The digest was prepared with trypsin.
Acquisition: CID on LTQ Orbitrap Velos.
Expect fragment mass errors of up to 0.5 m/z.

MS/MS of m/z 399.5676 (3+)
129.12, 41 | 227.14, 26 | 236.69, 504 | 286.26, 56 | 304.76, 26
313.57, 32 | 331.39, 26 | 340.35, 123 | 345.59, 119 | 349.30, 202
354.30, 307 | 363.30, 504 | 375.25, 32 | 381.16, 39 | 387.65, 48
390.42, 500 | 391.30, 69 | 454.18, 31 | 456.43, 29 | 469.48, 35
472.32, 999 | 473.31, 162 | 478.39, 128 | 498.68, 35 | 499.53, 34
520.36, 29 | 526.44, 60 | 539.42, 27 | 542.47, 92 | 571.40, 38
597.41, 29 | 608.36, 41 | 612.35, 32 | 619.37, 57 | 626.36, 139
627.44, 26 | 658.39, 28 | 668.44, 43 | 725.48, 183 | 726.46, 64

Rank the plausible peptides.
IKPEASVPLDK (very high)

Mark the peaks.
129.12 [y1-H2O], 236.69 [y4++], 286.26 [y5++], 354.30 [b7-H2O++], 363.30 [b7++], 375.25 [y3], 472.32 [y4], 473.31 [y4 iso1], 478.39 [y9++], 539.42 [b5], 542.47 [y10++], 571.40 [y5], 608.36 [b6-H2O], 626.36 [b6], 627.44 [b6 iso1], 658.39 [y6], 725.48 [b7], 726.46 [b7 iso1]

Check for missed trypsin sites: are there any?
No, none.